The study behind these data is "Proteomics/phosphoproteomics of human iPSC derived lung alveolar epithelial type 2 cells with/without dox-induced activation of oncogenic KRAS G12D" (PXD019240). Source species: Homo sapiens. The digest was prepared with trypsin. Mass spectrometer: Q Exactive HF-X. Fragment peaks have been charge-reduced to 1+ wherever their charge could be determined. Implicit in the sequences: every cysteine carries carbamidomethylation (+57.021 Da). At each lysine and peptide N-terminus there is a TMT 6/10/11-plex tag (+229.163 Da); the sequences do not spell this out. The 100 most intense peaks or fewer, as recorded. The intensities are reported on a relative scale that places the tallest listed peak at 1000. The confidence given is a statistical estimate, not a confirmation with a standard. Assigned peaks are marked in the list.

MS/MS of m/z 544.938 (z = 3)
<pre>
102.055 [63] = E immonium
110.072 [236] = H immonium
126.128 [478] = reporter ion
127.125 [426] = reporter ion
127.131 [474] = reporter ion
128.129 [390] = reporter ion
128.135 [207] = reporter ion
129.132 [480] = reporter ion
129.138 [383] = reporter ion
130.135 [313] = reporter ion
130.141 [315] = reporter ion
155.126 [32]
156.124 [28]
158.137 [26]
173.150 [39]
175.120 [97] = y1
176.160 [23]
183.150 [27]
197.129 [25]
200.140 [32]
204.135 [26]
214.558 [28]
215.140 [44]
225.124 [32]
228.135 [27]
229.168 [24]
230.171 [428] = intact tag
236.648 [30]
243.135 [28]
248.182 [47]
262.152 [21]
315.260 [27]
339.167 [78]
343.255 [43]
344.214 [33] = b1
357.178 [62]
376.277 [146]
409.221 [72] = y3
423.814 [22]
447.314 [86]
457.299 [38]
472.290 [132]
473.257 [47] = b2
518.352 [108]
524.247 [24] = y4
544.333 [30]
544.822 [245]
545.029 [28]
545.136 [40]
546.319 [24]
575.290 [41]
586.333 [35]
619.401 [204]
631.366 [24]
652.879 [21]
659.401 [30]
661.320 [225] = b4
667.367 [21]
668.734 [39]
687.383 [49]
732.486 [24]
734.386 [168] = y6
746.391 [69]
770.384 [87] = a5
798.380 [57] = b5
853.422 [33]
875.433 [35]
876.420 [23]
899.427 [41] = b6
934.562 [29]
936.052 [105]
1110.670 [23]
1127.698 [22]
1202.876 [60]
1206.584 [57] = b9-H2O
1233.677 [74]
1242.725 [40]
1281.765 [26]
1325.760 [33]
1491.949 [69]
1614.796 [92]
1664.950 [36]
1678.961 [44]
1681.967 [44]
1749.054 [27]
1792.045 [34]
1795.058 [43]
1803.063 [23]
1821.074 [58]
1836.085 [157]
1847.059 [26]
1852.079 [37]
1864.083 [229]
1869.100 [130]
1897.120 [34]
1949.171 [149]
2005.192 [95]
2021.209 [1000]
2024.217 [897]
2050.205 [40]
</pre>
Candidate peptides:
#1 NEMGHTPLDYAR | 0.90
Chemical formula: C67[13C]4H110N19[15N]O22S | Intensity explained: 46% | Cleavages seen: 8 of 11 | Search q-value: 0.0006 | Neutral mass: 1631.792 Da | Residues the ladder does not order: M3-G4, P7-L8, Y10-A11